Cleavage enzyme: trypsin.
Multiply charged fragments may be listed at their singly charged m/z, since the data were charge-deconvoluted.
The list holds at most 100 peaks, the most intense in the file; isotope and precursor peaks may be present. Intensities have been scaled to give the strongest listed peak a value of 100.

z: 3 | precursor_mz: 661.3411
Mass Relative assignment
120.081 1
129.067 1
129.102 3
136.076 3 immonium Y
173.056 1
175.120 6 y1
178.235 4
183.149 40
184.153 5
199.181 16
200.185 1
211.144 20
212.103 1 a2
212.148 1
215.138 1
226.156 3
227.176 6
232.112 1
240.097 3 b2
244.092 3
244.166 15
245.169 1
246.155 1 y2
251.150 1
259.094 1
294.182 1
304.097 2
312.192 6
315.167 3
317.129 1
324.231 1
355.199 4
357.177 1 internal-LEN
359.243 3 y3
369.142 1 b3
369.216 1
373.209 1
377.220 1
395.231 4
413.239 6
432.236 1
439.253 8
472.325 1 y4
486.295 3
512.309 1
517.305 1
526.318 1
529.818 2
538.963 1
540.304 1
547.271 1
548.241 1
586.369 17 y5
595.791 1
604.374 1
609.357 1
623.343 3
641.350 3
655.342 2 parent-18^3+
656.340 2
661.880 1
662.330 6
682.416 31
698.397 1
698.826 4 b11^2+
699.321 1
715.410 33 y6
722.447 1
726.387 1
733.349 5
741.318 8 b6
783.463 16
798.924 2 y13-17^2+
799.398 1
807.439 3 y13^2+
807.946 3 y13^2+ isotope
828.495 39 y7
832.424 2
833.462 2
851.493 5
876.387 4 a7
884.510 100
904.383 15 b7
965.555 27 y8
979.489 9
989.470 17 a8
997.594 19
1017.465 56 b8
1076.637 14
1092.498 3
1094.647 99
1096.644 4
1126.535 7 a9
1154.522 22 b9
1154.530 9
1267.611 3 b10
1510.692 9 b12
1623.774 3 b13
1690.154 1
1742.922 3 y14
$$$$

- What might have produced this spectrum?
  {"[-17.0265]-QQETDRYIHLENLLAR": 0.99}

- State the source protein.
  WD40 repeat-containing protein SMU1 (LOC118270110, A0A9R0D673, Spodoptera frugiperda), residues 108 to 123.

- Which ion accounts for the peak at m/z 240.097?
  The ion b2 gives the peak at m/z 240.097; it corresponds to the first 2 residues (QQ), charge 1+.